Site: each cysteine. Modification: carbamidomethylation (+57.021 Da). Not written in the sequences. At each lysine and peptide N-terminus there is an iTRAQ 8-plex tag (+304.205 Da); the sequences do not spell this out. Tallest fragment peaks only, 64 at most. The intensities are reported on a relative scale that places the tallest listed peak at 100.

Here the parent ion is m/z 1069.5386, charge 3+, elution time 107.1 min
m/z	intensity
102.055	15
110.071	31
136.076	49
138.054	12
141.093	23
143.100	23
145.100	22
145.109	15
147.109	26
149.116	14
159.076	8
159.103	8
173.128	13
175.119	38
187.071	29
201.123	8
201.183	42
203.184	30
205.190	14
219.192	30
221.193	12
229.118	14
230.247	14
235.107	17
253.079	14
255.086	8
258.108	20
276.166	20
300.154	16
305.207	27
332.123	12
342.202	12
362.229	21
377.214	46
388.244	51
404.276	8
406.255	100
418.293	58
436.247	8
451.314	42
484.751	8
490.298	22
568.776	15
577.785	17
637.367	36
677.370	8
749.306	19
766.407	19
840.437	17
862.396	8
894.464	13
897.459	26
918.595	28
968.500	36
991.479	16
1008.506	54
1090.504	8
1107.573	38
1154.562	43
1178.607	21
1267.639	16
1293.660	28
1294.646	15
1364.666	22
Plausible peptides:
1. TPSSYGAGELLDFSLADAVNQEFLTTR: 99%
Chemical formula: C135[13C]7H220N35[15N]O48
Calculated mass: 3205.6086 Da
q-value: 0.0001
Protein: Desmin (DES, P17661)
Position in protein: 79-105
Species: Homo sapiens
Matched peaks: imm E (102.055), imm Y (136.076), internal-GE-CO (159.076), internal-SL-CO (173.128), y1 (175.119), internal-GE (187.071), internal-SL (201.123), internal-LD (229.118), internal-FS (235.107), internal-QE (258.108), y2 (276.166), internal-GEL (300.154), internal-LLD (342.202), y3 (377.214), b1 (406.255), y4 (490.298), y5 (637.367), b4 (677.370), y6 (766.407), b5 (840.437), y7 (894.464), b6 (897.459), b7 (968.500), y8-NH3 (991.479), y8 (1008.506), y9 (1107.573), b9 (1154.562), y10 (1178.607), b10 (1267.639), y11 (1293.660), y12 (1364.666)

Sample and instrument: This sample is of Homo sapiens origin. The sample: material: uterosacral ligament connective tissue. Enzyme: trypsin. MS/MS acquired on Q Exactive.